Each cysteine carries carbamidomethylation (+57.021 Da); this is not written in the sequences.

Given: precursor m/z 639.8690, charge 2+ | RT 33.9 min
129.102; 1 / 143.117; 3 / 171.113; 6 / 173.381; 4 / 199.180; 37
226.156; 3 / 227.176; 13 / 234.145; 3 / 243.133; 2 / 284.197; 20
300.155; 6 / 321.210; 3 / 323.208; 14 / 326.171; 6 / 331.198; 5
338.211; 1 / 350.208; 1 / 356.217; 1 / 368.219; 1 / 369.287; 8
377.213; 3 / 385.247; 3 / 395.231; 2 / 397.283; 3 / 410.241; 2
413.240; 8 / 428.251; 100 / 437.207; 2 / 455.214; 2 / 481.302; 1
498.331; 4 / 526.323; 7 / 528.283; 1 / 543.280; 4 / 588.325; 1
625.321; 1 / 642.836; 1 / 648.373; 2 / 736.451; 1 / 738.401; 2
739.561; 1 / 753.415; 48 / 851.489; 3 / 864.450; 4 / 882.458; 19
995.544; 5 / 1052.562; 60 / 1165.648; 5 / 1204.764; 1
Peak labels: 143.117 is int. LG-CO | 171.113 is int. LG | 199.180 is a2 | 226.156 is int. PK | 227.176 is b2 | 234.145 is y2 | 243.133 is int. LE | 284.197 is b3 | 300.155 is int. GLE | 323.208 is int. PPK | 326.171 is int. PID | 331.198 is y3 | 369.287 is a4 | 377.213 is y7²⁺ | 397.283 is b4 | 410.241 is y4-H2O | 413.240 is int. LGLE | 428.251 is y4 | 455.214 is int. EPID | 498.331 is a5 | 526.323 is b5 | 543.280 is y5 | 648.373 is int. PIDPPK | 753.415 is y7 | 851.489 is b8 | 864.450 is y8-H2O | 882.458 is y8 | 995.544 is y9 | 1052.562 is y10 | 1165.648 is y11
Top candidate: LLGLEPIDPPKS
Certainty: very high
Competing matches: none close
Mods: none
Monoisotopic mass: 1277.7231 Da
Intensity explained: 93%
Source protein: Cytochrome c oxidase subunit 1 (ctaD2, A0A0D8FS82)
Organism: Ferrimicrobium acidiphilum
Measured neutral mass: 1277.723 Da
Specificity: one end was not made by the enzyme
Order not shown by the fragments: P6-I7, K11-S12

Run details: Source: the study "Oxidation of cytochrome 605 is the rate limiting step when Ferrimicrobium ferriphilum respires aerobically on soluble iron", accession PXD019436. The sample comes from Ferrimicrobium acidiphilum DSM 19497. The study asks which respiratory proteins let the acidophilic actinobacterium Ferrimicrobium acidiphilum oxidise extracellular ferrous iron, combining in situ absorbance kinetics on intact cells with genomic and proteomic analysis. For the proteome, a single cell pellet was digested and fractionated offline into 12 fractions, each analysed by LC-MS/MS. The sample: strain: DSM 19497; material: cells. Protease for the digest: trypsin. Setup: Orbitrap Fusion, HCD.